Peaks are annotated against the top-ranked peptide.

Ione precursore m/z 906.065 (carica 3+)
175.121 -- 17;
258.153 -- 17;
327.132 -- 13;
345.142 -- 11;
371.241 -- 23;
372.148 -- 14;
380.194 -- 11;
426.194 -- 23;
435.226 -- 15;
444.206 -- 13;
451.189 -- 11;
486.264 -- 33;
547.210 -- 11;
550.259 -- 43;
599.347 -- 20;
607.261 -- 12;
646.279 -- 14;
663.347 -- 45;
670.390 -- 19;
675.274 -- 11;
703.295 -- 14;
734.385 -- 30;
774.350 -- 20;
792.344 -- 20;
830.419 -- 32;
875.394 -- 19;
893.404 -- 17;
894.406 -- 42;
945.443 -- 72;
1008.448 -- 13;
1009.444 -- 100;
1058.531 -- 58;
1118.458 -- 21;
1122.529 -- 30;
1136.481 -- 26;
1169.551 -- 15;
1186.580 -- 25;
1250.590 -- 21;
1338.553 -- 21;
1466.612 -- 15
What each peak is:
y1 +R	175.121
y4 +DLM[Oxidation]	550.259
y5 +L	663.347
y6 +A	734.385
y7 +C[Carbamidomethyl]	894.406
y8 +D	1009.444
y9 +L	1122.529
y10 +Q	1250.590
b5	444.206
b6 +Y	607.261
b9 +GGA	792.344
b10 +T	893.404
b12 +DQ	1136.481
b14 +SD	1338.553
b15 +Q	1466.612
y3-CH4SO	371.241
y4-CH4SO	486.264
y5-CH4SO	599.347
y6-CH4SO	670.390
y7-CH4SO	830.419
y8-CH4SO	945.443
y9-CH4SO	1058.531
y10-CH4SO	1186.580
b5-H2O	426.194
b7-H2O	646.279
b8-H2O	703.295
b9-H2O	774.350
b10-H2O	875.394
b12-H2O	1118.458
int(TDQ-H2O)	327.132
int(TDQ)	345.142
int(DQQ)	372.148
ID: VGTADYGGATDQSDQQLDC[Carbamidomethyl]ALDLM[Oxidation]R
Confidence: confident, 99%
Modified residues: carbamidomethylation on C19 and oxidation on M24 | Formula: C109H174N32O45S2 | Theoretical neutral mass: 2715.1752 Da | Intensity explained: 89% | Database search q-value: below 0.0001 | Protein: F-actin-capping protein subunit beta (CAPZB, A0A8D1FN78) | Location: 19-43 | Protein's organism: Sus scrofa | Observed mass: 2715.173 Da | Residues whose order the peaks leave open: V1-D5, G7-A9, D11-Q12, S13-D14, D22-M24

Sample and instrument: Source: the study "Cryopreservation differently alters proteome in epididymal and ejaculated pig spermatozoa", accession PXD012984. Species: Sus scrofa domesticus. Protein cleavage by trypsin. Spectra from TripleTOF 5600.